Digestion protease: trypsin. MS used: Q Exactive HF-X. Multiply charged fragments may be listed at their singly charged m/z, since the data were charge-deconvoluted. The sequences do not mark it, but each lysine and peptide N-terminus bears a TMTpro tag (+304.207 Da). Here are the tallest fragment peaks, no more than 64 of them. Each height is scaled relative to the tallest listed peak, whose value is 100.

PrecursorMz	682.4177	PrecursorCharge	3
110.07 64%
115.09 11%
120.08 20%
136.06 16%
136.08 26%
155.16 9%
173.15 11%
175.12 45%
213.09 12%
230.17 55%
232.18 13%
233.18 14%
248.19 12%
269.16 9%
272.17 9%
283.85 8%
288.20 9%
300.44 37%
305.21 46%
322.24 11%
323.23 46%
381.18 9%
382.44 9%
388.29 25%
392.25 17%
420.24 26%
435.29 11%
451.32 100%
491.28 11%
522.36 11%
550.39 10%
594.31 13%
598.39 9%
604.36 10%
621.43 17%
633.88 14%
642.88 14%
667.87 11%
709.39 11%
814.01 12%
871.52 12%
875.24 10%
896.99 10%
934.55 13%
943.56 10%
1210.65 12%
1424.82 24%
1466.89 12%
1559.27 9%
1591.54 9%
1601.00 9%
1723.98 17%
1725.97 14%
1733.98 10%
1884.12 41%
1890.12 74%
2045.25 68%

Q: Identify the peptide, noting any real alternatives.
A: DALKSSVDAVK 99%

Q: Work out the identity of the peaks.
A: cleaved tag (305.21), a1 (392.25), b1 (420.24), y1 (451.32), b2 (491.28), y2 (550.39), b3 (604.36), y3 (621.43), b8 (1424.82), prec (2045.25)

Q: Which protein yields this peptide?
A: Collagen alpha-1(VI) chain (COL6A1, P12109), residues 111 to 121.